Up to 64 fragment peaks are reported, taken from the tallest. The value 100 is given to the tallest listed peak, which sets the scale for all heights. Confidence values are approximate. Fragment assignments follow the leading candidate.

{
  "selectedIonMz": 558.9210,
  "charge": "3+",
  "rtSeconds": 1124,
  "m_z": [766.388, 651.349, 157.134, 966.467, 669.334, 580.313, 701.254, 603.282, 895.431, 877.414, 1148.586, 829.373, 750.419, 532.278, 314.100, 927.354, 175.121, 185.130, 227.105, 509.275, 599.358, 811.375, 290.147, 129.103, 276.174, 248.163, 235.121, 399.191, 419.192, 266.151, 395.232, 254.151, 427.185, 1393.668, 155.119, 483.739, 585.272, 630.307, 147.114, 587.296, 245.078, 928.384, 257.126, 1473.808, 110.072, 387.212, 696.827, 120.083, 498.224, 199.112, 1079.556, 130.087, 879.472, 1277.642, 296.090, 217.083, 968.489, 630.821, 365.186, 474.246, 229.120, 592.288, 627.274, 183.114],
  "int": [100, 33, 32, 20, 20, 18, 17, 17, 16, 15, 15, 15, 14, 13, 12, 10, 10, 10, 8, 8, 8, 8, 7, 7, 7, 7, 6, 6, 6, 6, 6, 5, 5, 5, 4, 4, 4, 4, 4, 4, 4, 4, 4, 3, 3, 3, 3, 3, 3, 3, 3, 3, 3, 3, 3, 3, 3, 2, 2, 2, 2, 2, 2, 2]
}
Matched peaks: 175.12 y1 +R; 290.15 y2 +D; 419.19 y3 +E; 532.28 y4 +L; 669.33 y5 +H; 766.39 y6 +P; 895.43 y7 +E; 966.47 y8 +A; 483.74 y8^2; 1079.56 y9 +L; 185.13 b2 +AL; 877.41 y7-H2O; 1148.59 y10-H3PO4; 696.83 y12-H3PO4^2; 498.22 b5-H3PO4; 157.13 a2; 217.08 int DE-CO; 227.11 int EP; 229.12 int LD; 235.12 int PH; 245.08 int DE; 110.07 imm(H)
Shortlist: {"ALDES[Phospho]LAEPHLEDR": "near certain"}
Modified residues: phosphorylation on S5
Elemental formula: C67H108N19O29P
Monoisotopic mass: 1673.7298 Da
Mass error: +6.8 ppm
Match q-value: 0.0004
From protein: Protein PML (Pml, Q60953)
Residues: 605-618
Measured neutral mass: 1673.741 Da
Residues the ladder does not order: A1-L2, D3-S5

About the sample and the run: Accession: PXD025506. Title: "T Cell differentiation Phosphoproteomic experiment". The biological material was derived from Mus musculus. Cells lysed in SDS, S-trap digestion with trypsin, C18 desalting, Fe-NTA phosphopeptide enrichment on AssayMAP Bravo; nanoACQUITY C18 100-min gradient, Q Exactive positive mode DDA, PEAKS label-free quantitation. Experimental condition: strain: D10.G4.1 T cell line; material: CD4+ T cells; time: 10 min; medium: RPMI 1640 with 10% fetal bovine serum and IL-2; extract: Fe-NTA phosphopeptide enrichment of tryptic digest. Enzyme used for proteolysis: trypsin. Measured on Q Exactive HF.